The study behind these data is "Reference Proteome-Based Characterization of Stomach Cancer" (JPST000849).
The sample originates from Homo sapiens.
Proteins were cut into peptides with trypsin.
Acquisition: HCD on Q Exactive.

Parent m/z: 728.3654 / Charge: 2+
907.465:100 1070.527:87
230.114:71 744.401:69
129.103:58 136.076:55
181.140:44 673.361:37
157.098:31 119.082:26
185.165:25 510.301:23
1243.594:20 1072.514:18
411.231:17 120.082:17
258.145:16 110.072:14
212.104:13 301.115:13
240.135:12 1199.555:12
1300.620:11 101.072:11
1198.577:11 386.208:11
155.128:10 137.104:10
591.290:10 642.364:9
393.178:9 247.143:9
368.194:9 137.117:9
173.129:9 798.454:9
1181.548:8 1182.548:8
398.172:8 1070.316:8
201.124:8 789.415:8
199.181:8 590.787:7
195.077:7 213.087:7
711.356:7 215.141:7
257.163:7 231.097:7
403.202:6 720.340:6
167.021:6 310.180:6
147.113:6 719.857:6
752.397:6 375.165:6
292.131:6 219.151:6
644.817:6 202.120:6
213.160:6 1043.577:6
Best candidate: GVTQYYAYVTER[+6.0201] (99%)
Mods: a heavy SILAC label on R12
Precursor mass error: +1.7 ppm
Intensity explained: 71%
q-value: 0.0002
From protein: Probable ATP-dependent RNA helicase DDX6 (DDX6, P26196)
Residues: 308-319
Precursor neutral mass: 1454.716 Da
Stretches of unproven order: G1-V2
Matched peaks:
| m/z | ion |
|---|---|
| 181.140 | y(1) |
| 310.180 | y(2) |
| 411.231 | y(3) |
| 510.301 | y(4) |
| 673.361 | y(5) |
| 744.401 | y(6) |
| 907.465 | y(7) |
| 1070.527 | y(8) |
| 1198.577 | y(9) |
| 157.098 | b(2) |
| 258.145 | b(3) |
| 386.208 | b(4) |
| 1181.548 | y(9)-NH3 |
| 590.787 | y(9)-H2O²⁺ |
| 591.290 | y(9)-NH3²⁺ |
| 240.135 | b(3)-H2O |
| 368.194 | b(4)-H2O |
| 129.103 | a(2) |
| 719.857 | precursor-NH3²⁺ |
| 173.129 | int VT-CO |
| 201.124 | int VT |
| 202.120 | int TQ-CO |
| 212.104 | int TQ-H2O |
| 213.087 | int TE-H2O |
| 230.114 | int TQ |
| 231.097 | int TE |
| 292.131 | int QY |
| 375.165 | int TQY-H2O |
| 393.178 | int TQY |
| 398.172 | int YYA |
| 101.072 | immonium Q |
| 136.076 | immonium Y |
| 1182.548 | y(9)-NH3 iso1 |